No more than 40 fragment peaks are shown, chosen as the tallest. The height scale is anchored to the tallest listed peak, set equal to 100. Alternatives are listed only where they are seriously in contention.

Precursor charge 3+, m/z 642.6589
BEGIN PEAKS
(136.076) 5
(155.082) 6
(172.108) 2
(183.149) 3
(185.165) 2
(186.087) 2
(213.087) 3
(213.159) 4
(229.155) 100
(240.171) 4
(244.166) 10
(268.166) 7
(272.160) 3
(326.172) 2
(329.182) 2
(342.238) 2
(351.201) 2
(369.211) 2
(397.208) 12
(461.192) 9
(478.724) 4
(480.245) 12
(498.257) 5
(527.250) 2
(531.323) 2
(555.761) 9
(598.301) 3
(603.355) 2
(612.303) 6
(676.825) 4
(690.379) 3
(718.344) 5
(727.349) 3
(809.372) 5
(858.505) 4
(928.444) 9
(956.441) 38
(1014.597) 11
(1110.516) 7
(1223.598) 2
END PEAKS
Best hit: C(cam)GSRPPPGFPGLETMLPL
Chance of being right: 99%
Modifications: carbamidomethylation on C1 | Formula: C86H136N22O24S2 | Theoretical neutral mass: 1924.9539 Da | Precursor error: +0.5 ppm | Explained intensity: 74% | Backbone bonds with an ion: 10 of 17 | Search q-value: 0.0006 | Protein's organism: Homo sapiens | Observed mass: 1924.955 Da | Order not shown by the fragments: C1-R4, P5-G8, P17-L18
Marked peaks:
- 155.082: internal PG
- 229.155: y2
- 268.166: internal PGL
- 342.238: y3
- 397.208: internal PGLE
- 461.192: b4
- 478.724: b9^2
- 498.257: internal PGLET
- 527.250: b10^2
- 555.761: b11^2
- 612.303: b12^2
- 676.825: b13^2
- 718.344: b14-H2O^2
- 727.349: b14^2
- 809.372: b8
- 928.444: a9
- 956.441: b9
- 1110.516: b11
- 1223.598: b12

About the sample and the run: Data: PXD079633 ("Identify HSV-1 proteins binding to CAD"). Biological source: Homo sapiens. The sample: strain: HEK293T; material: cell lysate; genotype: overexpression of Flag-tagged CAD; treatment: HSV-1 infection. The proteins had been digested by trypsin. Precursors were fragmented using HCD; instrument: Q Exactive.